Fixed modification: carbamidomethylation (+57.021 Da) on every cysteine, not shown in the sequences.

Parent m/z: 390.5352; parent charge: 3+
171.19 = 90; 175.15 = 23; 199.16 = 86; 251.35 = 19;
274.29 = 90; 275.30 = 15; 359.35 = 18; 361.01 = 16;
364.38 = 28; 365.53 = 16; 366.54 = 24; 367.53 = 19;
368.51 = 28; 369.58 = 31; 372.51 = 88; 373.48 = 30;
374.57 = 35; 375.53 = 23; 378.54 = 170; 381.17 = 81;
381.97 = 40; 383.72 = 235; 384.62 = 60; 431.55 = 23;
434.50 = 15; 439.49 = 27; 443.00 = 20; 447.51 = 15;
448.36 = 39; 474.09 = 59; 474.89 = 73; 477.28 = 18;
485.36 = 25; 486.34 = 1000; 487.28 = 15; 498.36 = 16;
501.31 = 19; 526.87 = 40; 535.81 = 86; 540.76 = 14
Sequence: YSGNFVEVVR
Reliability: 55%
What each peak is: 175.15 y1; 274.29 y2; 485.36 y4-NH3

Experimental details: Species: Magallana gigas. The sample: material: gill mitochondria; extract: phosphoprotein-enriched mitochondrial proteins. The proteins had been digested by trypsin. MS/MS fragmentation: CID. Expect fragment mass errors of up to 0.5 m/z.